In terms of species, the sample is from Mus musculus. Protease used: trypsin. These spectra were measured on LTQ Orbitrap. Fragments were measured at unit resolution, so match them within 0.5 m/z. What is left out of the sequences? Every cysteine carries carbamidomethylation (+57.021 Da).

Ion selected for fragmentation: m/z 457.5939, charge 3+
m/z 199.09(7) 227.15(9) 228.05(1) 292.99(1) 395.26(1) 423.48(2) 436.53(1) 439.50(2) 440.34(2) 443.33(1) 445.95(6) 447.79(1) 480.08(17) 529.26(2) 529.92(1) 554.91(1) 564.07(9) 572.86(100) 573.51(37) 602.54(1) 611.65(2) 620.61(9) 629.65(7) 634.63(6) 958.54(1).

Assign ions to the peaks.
{"y8": 958.54, "y8^2": 480.08, "y10^2 +SV": 572.86, "y11^2 +L": 629.65, "b2 +LL": 227.15, "y10-18^2": 564.07, "a2": 199.09, "b11^2 or y11-18^2": 620.61}

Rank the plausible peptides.
LLSVPFEKHSTL
Estimated confidence: 99%
Next best: none

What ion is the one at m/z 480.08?
The peak at m/z 480.08 is assigned to y8^2, which represents the last 8 residues (PFEKHSTL), charge 2+.

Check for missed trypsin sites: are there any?
n = 1; after K8.

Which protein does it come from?
6-phosphogluconolactonase (Pgls, Q9CQ60), residues 246 to 257.